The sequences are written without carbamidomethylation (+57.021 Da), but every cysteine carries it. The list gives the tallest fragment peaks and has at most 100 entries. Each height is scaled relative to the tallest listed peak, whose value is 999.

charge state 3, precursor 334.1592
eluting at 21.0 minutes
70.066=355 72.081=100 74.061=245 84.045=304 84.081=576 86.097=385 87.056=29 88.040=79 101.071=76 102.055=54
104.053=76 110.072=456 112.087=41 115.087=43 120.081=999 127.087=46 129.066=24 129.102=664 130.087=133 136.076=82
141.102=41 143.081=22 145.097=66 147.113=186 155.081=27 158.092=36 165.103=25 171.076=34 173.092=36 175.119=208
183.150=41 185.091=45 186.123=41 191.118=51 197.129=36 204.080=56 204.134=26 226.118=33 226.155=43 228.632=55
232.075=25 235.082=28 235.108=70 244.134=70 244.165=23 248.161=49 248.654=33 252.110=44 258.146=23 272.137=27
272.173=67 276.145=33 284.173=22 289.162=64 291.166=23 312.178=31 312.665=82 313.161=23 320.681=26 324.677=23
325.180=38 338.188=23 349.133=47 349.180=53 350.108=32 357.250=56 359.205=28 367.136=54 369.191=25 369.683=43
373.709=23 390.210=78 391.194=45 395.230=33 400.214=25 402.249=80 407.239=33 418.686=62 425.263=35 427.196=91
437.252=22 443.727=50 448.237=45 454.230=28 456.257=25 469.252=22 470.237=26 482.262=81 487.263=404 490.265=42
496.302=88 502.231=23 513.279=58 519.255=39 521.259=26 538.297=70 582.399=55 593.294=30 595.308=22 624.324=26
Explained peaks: 175.12 (y1 +R), 390.21 (y3 +SQ), 487.26 (y4 +P), 244.13 (y4++), 624.32 (y5 +H), 312.67 (y5++), 369.68 (y6++ +N), 427.20 (y7++ +D), 158.09 (y1-NH3), 469.25 (y4-H2O), 470.24 (y4-NH3), 418.69 (y7-NH3++), 235.11 (a2), 367.14 (int. DNH), 70.07 (imm P), 84.05 (imm Q-NH3), 87.06 (imm N), 88.04 (imm D), 101.07 (imm Q), 110.07 (imm H), 112.09 (imm R-NH3), 120.08 (imm F)
Candidate peptides:
1) FDNHPSQR, probability 99%
Monoisotopic mass: 999.4522 Da | Error: +3.5 ppm | Bonds covered: 6 of 7 | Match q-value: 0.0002 | Protein's organism: Homo sapiens | Residues whose order the peaks leave open: S6-Q7

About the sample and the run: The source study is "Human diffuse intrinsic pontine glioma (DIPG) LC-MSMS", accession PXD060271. Material from Homo sapiens was analysed. Digestion enzyme: trypsin. How were the spectra acquired? On Q Exactive HF, using HCD.